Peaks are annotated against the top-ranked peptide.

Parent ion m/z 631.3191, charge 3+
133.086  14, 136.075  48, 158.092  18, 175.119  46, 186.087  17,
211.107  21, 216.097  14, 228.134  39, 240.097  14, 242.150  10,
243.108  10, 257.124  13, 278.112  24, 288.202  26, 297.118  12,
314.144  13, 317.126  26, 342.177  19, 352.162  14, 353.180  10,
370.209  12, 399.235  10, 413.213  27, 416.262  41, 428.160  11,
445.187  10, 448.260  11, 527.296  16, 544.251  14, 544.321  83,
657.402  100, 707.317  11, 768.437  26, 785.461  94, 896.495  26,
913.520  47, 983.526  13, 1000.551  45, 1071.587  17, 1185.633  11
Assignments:
imm Y 136.075
y1-NH3 158.092
y1 175.119
int NA 186.087
b2-NH3 211.107
int SQ 216.097
b2 228.134
int QL 242.150
int QN 243.108
int QQ 257.124
int YN 278.112
y2 288.202
int QNA 314.144
int NAM 317.126
b3 342.177
int QQL 370.209
y3-NH3 399.235
b4 413.213
y3 416.262
int QNAM 445.187
y4-NH3 527.296
b5 544.251
y4 544.321
y5 657.402
b6 707.317
y6-NH3 768.437
y6 785.461
y7-NH3 896.495
y7 913.520
y8-NH3 983.526
y8 1000.551
y9 1071.587
y10 1185.633
Candidates:
1) VQNAMYNASQQLQQIR, probability 0.99
Mods: none; Monoisotopic mass: 1890.9370 Da; Matched intensity: 92%; Cleavages seen: 14 of 15; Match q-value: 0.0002; Order not fixed by the main ion series: V1-Q2

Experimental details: The digestion used trypsin. Peptides were fragmented with HCD.